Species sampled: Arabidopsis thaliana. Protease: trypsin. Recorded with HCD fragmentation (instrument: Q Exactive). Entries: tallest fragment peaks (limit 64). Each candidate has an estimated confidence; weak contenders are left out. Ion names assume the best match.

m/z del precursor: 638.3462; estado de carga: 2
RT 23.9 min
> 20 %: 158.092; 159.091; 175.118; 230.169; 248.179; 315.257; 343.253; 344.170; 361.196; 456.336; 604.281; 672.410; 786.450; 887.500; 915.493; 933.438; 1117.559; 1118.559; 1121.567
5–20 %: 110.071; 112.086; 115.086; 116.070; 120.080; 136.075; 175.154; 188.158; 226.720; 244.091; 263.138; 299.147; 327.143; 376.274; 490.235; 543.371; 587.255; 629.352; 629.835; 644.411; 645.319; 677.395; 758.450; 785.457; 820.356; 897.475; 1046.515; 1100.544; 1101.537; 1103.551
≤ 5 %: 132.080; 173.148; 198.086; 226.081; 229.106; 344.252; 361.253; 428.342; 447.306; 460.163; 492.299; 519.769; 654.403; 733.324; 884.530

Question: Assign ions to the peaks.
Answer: y1 +R = 175.118; y2 +W = 361.196; y3 +E = 490.235; y4 +N = 604.281; y5 +E = 733.324; y6 +S = 820.356; y7 +L = 933.438; b1 +[+229.1629]-L = 343.253; b2 +L = 456.336; b3 +S = 543.371; b4 +E = 672.410; b5 +N = 786.450; b6 +E = 915.493; y1-NH3 = 158.092; y2-NH3 = 344.170; y4-NH3 = 587.255; b4-H2O = 654.403; b6-H2O = 897.475; a1 = 315.257; a2 = 428.342; a4 = 644.411; a5 = 758.450; a6 = 887.500; prec-NH3++ = 629.835; EN-H2O internal = 226.081; EN internal = 244.091; SENE internal = 460.163; imm. R-NH3 = 112.086; imm. W = 159.091; whole tag = 230.169; b1 M+1 = 344.252

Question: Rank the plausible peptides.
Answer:
- [+229.1629]-LLSENEWR: confident

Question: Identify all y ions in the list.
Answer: y1, y2, y3, y4, y5, y6 and y7.